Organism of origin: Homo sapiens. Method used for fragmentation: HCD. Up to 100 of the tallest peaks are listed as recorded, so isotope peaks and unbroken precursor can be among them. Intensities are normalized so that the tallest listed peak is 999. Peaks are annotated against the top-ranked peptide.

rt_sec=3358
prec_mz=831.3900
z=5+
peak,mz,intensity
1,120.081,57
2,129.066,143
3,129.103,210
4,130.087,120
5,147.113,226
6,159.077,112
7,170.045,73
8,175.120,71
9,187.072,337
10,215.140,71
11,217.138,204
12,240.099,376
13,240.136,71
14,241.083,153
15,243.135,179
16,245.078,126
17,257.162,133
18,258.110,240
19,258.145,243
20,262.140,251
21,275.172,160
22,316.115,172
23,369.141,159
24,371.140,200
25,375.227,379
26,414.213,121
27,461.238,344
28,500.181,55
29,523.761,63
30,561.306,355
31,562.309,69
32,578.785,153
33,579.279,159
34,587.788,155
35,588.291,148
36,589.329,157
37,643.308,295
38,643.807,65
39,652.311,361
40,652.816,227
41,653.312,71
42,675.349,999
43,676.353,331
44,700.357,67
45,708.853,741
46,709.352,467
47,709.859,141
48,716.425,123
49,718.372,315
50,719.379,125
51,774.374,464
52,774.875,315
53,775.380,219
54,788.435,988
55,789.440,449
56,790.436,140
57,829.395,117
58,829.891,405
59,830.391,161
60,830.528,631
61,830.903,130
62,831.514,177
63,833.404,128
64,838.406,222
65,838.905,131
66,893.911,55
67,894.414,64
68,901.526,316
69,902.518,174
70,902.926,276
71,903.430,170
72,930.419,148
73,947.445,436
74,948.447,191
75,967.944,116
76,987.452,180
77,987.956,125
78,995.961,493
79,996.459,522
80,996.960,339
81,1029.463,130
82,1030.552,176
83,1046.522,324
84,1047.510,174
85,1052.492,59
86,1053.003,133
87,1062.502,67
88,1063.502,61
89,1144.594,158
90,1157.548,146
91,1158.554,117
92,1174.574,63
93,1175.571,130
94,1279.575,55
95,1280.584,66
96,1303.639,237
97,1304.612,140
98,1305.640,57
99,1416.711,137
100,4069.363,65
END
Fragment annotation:
147.113 y1
275.172 y2
461.238 y4
589.329 y5
718.372 y6
833.404 y7
947.445 y8
1046.522 y9
523.761 y9++
1174.574 y10
587.788 y10++
1416.711 y12
708.853 y12++
258.110 b3
1303.639 b12
652.311 b12++
129.103 y1-H2O
130.087 y1-NH3
257.162 y2-H2O
258.145 y2-NH3
700.357 y6-H2O
930.419 y8-NH3
1157.548 y10-NH3
578.785 y10-H2O++
240.099 b3-H2O
579.279 b11-NH3++
643.308 b12-H2O++
316.115 int. GEE
120.081 imm(F)
588.291 y10++ isotope
643.807 b12-H2O++ isotope
652.816 b12++ isotope
653.312 b12++ 2nd isotope
709.352 y12++ isotope
709.859 y12++ 2nd isotope
719.379 y6 isotope
948.447 y8 isotope
1158.554 y10-NH3 isotope
Proposed peptide: EAGFRGEGTLREDVC(cam)ADGLLGEEQM(ox)IEQVNDEKGEQK, 0.90
Monoisotopic mass: 4151.9012 Da
Intensity explained: 37%
Bonds covered: 12 of 36
Neutral mass: 4151.914 Da